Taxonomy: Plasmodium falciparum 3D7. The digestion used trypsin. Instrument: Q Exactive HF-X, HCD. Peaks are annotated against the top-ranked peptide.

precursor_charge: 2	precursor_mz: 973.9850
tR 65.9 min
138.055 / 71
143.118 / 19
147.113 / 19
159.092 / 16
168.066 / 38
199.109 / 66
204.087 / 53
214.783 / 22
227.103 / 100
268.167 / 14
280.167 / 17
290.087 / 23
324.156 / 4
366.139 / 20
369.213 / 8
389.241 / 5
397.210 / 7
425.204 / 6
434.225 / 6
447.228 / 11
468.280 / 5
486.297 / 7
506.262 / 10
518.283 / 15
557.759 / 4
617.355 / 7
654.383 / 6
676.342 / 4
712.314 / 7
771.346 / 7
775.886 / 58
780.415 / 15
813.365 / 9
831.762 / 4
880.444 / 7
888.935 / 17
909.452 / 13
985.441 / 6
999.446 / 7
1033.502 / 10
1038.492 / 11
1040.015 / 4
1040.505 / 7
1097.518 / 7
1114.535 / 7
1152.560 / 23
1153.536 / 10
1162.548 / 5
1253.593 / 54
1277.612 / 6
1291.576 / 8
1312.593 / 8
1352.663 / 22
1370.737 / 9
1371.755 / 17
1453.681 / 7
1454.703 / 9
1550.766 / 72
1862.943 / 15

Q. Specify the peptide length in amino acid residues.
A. Number of residues: 17.

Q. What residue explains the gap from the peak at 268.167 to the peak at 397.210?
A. Gap 129.043: glutamate (E), residue mass 129.043.

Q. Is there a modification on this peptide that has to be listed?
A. No, none.

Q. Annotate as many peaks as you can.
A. a2 (143.118), y1 (147.113), b3 (268.167), int(PEP) (324.156), a4 (369.213), y3 (389.241), b4 (397.210), int(PEPT) (425.204), y4 (518.283), y5 (617.355), y13++ (775.886), y6 (780.415), y15++ (888.935), y9 (1152.560), y10 (1253.593), y11 (1352.663), y13 (1550.766)

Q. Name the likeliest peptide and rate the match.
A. GLPEPTVTNEEYVEELK
Conf.: confident, 99%
Competing matches: none in contention

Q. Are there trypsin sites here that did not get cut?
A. None were missed.

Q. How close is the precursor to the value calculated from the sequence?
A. Expected m/z 973.9833; deviation +1.7 ppm.

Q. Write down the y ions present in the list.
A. y1, y3, y4, y5, y6, y9, y10, y11, y13 and y15.